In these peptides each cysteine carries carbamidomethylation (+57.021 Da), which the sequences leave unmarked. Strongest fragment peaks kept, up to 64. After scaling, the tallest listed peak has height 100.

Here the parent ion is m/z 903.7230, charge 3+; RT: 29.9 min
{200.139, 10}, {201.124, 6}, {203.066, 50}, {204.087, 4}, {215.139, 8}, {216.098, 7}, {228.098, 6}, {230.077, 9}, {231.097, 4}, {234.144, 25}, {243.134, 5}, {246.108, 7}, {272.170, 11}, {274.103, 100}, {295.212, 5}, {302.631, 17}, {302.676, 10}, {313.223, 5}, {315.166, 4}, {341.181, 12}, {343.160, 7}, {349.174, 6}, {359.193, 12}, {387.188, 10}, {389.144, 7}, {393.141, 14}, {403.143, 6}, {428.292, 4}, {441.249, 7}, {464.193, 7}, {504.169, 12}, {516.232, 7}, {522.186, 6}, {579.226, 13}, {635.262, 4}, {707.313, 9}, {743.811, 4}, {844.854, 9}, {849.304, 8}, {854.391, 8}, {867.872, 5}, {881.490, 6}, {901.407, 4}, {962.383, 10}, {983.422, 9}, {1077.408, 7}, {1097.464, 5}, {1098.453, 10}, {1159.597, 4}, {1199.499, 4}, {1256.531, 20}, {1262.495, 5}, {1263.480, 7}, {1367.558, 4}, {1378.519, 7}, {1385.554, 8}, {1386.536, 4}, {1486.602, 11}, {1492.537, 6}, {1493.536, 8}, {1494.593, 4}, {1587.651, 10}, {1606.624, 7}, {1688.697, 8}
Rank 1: SDAIEYNDLTTTEGTDEFKDDDSK (99%)
Modified residues: none
Precursor mass error: +0.4 ppm
Matched intensity: 64%
Backbone bonds with an ion: 19 of 23
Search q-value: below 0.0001
Measured neutral mass: 2708.147 Da
Stretches of unproven order: S1-D2, Y6-D8, S23-K24
Ion assignments:
274.103,b3
203.066,b2
234.144,y2
1256.531,y11
393.141,int. YND
579.226,y5
359.193,a4
1486.602,y13
1098.453,y9
1587.651,y14
387.188,b4
230.077,int. ND
983.422,y8
707.313,y6
844.854,y15 2+
215.139,int. LT
1385.554,y12
1688.697,y15
854.391,y7
516.232,b5
246.108,a3
343.160,int. NDL
464.193,y4
349.174,y3
403.143,int. EGTD
1097.464,y19 2+
243.134,int. IE
1199.499,y10
1367.558,y12-H2O
743.811,y13 2+
231.097,int. TE
901.407,y16 2+

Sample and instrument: Sample from Echinococcus multilocularis. Conditions of this sample: material: metacestode vesicle tissue; method: nanoLC C18, Q Exactive, data-dependent label-free. Enzyme used for proteolysis: trypsin. The fragmentation method was HCD.